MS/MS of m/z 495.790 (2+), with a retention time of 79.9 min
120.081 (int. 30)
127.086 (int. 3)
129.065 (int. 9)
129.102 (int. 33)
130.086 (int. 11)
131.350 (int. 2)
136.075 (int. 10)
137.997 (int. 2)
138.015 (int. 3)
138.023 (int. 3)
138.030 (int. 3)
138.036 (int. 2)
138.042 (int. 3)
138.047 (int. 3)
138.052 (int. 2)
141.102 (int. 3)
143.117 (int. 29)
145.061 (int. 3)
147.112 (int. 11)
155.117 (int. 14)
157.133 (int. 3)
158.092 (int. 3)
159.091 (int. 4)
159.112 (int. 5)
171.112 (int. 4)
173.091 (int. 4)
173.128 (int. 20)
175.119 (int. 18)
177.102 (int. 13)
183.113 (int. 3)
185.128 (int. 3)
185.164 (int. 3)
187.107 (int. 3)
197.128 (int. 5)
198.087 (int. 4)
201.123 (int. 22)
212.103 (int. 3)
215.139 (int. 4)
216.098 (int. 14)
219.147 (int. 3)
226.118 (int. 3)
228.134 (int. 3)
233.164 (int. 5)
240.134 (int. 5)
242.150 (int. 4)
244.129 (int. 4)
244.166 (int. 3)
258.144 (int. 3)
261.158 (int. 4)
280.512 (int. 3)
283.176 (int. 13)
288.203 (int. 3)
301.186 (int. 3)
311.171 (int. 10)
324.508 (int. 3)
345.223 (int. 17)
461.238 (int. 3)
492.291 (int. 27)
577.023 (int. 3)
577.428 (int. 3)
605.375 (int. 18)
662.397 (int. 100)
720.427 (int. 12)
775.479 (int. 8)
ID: AGSIGLFGIR
Posterior probability: 0.99
Could also be: nothing close
Mods: none
Formula: C45H75N13O12
Calculated monoisotopic mass: 989.5658 Da
Bond coverage: 8 of 9
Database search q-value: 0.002
Precursor neutral mass: 989.565 Da
Peak labels: y6 662.397 | F immonium 120.081 | internal IG-CO 143.117 | y4 492.291 | internal SI 201.123 | internal SI-CO 173.128 | y1 175.119 | y5 605.375 | y3 345.223 | b3 216.098 | b4-H2O 311.171 | b2 129.065 | y7 775.479 | internal LF-CO 233.164 | internal GSI-H2O 240.134 | b3-H2O 198.087 | internal IG 171.112 | internal LF 261.158 | internal GSI 258.144 | internal SI-H2O 183.113 | internal GS 145.061 | y1-NH3 158.092 | y2 288.203

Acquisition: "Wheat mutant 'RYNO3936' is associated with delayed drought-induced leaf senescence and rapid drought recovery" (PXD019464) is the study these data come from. Sample organism: Triticum aestivum. Proteolysis: trypsin. Measurements were performed with Orbitrap Fusion as the instrument.